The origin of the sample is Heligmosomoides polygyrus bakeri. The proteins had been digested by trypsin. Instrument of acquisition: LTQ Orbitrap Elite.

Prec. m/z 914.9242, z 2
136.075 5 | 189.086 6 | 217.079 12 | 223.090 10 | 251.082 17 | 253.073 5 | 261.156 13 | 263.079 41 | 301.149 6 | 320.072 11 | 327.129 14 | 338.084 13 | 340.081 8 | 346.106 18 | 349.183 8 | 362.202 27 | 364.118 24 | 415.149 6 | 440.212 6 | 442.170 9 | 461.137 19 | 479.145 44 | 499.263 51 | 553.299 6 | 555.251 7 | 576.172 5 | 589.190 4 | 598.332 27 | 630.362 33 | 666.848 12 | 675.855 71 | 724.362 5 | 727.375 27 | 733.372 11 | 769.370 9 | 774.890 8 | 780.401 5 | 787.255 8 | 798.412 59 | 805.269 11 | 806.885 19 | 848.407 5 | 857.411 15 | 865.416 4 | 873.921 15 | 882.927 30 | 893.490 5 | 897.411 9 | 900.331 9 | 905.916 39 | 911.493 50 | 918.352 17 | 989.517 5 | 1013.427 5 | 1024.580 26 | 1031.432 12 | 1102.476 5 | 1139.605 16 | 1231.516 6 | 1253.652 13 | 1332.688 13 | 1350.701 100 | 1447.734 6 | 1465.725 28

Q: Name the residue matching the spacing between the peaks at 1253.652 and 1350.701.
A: Here the gap is 97.049, a match for proline (P) with its residue mass of 97.053.

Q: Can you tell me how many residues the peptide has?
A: 16 residues.

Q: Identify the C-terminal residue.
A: Lysine, K.

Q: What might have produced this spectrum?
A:
1) DTM[Oxidation]DPNDLLAEVHTNK (99%)

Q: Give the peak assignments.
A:
ion	m/z
y2	261.156
y3	362.202
y4	499.263
y5	598.332
y6	727.375
y7	798.412
y8	911.493
y9	1024.580
y10	1139.605
y11	1253.652
y12	1350.701
y12++	675.855
y13	1465.725
y13++	733.372
y14++	806.885
y15++	857.411
b3	364.118
b4	479.145
b7	805.269
b8	918.352
b9	1031.432
b10	1102.476
b11	1231.516
y7-H2O	780.401
y8-H2O	893.490
y12-H2O	1332.688
y12-H2O++	666.848
y13-H2O++	724.362
y14-CH4SO++	774.890
y15-H2O++	848.407
b3-H2O	346.106
b4-CH4SO	415.149
b4-H2O	461.137
b7-H2O	787.255
b9-H2O	1013.427
a2	189.086
prec-CH4SO++	882.927
prec-H2O++	905.916
DPN internal	327.129
PNDL internal	440.212
PNDLL internal	553.299